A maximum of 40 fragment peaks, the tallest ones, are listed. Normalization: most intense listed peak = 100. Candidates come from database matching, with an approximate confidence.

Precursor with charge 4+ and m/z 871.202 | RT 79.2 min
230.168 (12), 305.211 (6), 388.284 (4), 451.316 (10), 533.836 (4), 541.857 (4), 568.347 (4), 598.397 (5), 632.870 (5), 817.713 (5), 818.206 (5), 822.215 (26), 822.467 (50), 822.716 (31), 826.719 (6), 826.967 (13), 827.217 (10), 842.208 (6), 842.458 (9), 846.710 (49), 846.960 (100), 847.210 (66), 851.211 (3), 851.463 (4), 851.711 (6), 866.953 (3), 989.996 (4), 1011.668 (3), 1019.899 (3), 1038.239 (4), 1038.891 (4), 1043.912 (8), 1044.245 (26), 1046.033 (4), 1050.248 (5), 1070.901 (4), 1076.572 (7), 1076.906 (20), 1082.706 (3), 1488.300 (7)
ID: [+304.2071]-SLK[+304.2071]ES[+79.9663]EQES[+79.9663]EEEILAQK[+304.2071]K[+304.2071]
Reliability: 80%
Competing matches: [+304.2071]-S[+79.9663]LK[+304.2071]ESEQES[+79.9663]EEEILAQK[+304.2071]K[+304.2071] (confidence 10%)
Localization is not certain.
Peak identities (top candidate):
230.168 12 unassigned
305.211 6 tag ion
388.284 4 unassigned
451.316 10 y1+
533.836 4 b4++
541.857 4 y4++
568.347 4 b5-H3PO4++
598.397 5 y5++
632.870 5 b6-H3PO4++
817.713 5 unassigned
818.206 5 unassigned
822.215 26 unassigned
822.467 50 unassigned
822.716 31 unassigned
826.719 6 unassigned
826.967 13 unassigned
827.217 10 unassigned
842.208 6 unassigned
842.458 9 unassigned
846.710 49 p-H3PO4++++
846.960 100 p-H3PO4++++ isotope
847.210 66 p-H3PO4++++ 2nd isotope
851.211 3 unassigned
851.463 4 unassigned
851.711 6 unassigned
866.953 3 p-NH3++++
989.996 4 unassigned
1011.668 3 y3+
1019.899 3 unassigned
1038.239 4 unassigned
1038.891 4 unassigned
1043.912 8 unassigned
1044.245 26 unassigned
1046.033 4 unassigned
1050.248 5 unassigned
1070.901 4 unassigned
1076.572 7 unassigned
1076.906 20 unassigned
1082.706 3 y4+
1488.300 7 unassigned

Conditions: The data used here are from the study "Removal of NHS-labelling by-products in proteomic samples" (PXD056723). Species in the dataset: Homo sapiens and Bos taurus. Digestion was done with trypsin. Instrument: Orbitrap Ascend; fragmentation: HCD.